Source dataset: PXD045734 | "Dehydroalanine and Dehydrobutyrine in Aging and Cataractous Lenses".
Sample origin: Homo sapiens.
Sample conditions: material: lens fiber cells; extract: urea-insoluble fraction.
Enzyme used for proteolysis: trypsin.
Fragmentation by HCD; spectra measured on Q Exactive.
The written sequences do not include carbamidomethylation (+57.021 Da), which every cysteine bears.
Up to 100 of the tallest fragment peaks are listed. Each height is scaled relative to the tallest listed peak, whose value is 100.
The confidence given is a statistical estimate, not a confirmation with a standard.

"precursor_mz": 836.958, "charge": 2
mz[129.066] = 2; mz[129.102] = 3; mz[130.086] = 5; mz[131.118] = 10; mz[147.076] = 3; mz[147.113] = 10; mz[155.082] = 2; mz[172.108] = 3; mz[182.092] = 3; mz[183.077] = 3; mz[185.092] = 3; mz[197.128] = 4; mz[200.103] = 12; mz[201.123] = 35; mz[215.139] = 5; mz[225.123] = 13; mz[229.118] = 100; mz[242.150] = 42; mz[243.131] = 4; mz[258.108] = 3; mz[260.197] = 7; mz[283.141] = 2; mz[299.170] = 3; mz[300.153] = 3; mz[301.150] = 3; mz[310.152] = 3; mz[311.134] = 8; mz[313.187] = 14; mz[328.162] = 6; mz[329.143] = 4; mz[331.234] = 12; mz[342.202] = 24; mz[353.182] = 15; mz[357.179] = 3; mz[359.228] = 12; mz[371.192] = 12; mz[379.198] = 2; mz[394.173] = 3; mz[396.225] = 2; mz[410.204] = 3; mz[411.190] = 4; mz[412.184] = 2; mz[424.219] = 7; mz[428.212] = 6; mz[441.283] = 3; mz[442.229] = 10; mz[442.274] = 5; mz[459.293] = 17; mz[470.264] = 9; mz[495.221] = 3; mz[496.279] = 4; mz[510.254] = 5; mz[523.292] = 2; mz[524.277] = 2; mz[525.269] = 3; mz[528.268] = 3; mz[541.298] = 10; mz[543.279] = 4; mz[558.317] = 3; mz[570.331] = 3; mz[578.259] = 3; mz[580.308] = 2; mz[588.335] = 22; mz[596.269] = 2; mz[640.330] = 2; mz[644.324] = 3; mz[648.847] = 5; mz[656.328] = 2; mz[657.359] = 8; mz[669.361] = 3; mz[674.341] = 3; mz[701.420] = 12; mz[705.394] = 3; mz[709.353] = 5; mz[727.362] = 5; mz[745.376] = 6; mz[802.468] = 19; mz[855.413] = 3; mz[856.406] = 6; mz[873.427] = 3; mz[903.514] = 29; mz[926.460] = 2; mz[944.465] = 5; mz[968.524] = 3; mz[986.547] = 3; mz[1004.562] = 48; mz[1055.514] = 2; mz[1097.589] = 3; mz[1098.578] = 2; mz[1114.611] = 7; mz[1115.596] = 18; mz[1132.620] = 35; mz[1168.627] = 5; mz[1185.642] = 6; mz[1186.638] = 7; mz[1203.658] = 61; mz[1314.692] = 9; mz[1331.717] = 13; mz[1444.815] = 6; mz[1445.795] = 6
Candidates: {"VELQAQTTTLEQAIK": "firm, 99%"}
PTMs: none
Elemental formula: C72H125N19O26
Calculated monoisotopic mass: 1671.9043 Da
Protein match: Filensin (BFSP1, Q12934)
Residues: 240-254
Matched peaks: {"y1-H2O": 129.102, "y1-NH3": 130.086, "y1": 147.113, "internal QA-CO": 172.108, "internal TL-H2O": 197.128, "internal QA": 200.103, "a2": 201.123, "internal TL": 215.139, "b2": 229.118, "internal LQ": 242.150, "internal EQ": 258.108, "y2": 260.197, "internal AQT-H2O": 283.141, "internal AQT": 301.150, "internal EQA-H2O": 311.134, "internal LQA": 313.187, "internal QAQ": 328.162, "internal EQA": 329.143, "y3": 331.234, "b3": 342.202, "internal ELQ-H2O": 353.182, "internal ELQ": 371.192, "y4-H2O": 441.283, "internal ELQA": 442.229, "y4": 459.293, "b4": 470.264, "b5-H2O": 523.292, "b5-NH3": 524.277, "b5": 541.298, "y5": 588.335, "y12-H2O^2+": 657.359, "b6": 669.361, "y6": 701.420, "y7": 802.468, "y8": 903.514, "y9-H2O": 986.547, "y9": 1004.562, "y10-H2O": 1114.611, "y10-NH3": 1115.596, "y10": 1132.620, "y11-H2O": 1185.642, "y11-NH3": 1186.638, "y11": 1203.658, "y12-NH3": 1314.692, "y12": 1331.717}